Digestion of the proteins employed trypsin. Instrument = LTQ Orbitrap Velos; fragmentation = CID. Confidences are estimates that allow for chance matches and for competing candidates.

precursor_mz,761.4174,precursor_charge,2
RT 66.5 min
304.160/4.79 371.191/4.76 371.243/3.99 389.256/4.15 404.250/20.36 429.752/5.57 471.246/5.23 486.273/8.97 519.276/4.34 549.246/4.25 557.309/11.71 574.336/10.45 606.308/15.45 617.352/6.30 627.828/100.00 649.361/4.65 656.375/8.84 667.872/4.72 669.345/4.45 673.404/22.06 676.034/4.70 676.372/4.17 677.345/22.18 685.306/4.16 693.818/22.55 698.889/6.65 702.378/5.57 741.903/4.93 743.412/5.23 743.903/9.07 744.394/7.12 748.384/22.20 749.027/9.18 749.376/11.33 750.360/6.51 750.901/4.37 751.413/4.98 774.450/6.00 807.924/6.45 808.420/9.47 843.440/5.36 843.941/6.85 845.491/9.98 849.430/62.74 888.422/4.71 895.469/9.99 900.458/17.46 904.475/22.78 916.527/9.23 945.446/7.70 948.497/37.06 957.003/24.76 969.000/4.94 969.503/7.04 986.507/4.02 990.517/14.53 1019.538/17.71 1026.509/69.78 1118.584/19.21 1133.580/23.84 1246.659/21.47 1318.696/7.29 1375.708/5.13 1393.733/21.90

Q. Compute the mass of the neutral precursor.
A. (m/z − 1.00728) × 2 = 1520.820 Da.

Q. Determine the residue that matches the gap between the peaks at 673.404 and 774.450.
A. Spacing 101.046 -> threonine (T), residue mass 101.048.

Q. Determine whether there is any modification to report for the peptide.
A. Nope.

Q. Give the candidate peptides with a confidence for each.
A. KFLNAVTAASDSLGK [confident]

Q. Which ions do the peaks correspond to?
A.
  849.430 y9
  948.497 y10
  1133.580 y12
  748.384 y8
  677.345 y7
  673.404 b6
  1393.733 y14
  1246.659 y13
  404.250 y4
  1118.584 b11
  1019.538 y11
  606.308 y6
  557.309 b5-NH3
  574.336 b5
  845.491 b8
  916.527 b9
  486.273 b4-NH3
  656.375 b6-NH3
  1318.696 b13
  774.450 b7
  1375.708 b14
  519.276 y5
  389.256 b3
  371.243 b3-H2O

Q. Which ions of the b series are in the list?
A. b3, b5, b6, b7, b8, b9, b11, b13 and b14.

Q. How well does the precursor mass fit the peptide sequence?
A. The calculated m/z equals 761.4172; accordingly, the error equals +0.3 ppm.

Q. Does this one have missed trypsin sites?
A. Number missed: 1, directly after K1.